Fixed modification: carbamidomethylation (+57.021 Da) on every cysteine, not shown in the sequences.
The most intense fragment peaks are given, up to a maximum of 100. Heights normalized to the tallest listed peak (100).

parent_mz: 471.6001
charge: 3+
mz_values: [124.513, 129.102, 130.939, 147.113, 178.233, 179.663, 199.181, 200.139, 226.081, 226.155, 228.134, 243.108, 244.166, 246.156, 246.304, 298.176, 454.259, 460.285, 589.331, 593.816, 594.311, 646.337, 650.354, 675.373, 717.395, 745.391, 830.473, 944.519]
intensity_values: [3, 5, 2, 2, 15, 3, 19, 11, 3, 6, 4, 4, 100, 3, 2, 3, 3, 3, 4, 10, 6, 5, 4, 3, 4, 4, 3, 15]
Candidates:
- ILNQNLQEGQKK, 0.99
PTMs: none | Mass error: +0.1 ppm | Matched intensity: 28% | Bonds covered: 8 of 11 | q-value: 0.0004 | Protein: Vacuolar protein sorting-associated protein 13 (LOC113507727, A0A7E5X254) | Organism: Trichoplusia ni | Measured neutral mass: 1411.778 Da
Fragment annotation: y1-H2O at 129.102 | y1 at 147.113 | a2 at 199.181 | y4 at 460.285 | y5 at 589.331 | y10^2+ at 593.816 | y11^2+ at 650.354 | y6 at 717.395 | y7 at 830.473 | y8 at 944.519

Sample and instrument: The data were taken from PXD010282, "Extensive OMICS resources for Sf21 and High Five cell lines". The study's record names Spodoptera frugiperda and Trichoplusia ni. The sample: strain: High Five; material: cells; extract: tryptic peptides, high pH reversed-phase prefractionated; method: MaxQuant Andromeda peak list, HCD FTMS. The sample was digested using trypsin. Peaks come from MaxQuant's processed lists, in which most multiply charged fragments are given as 1+.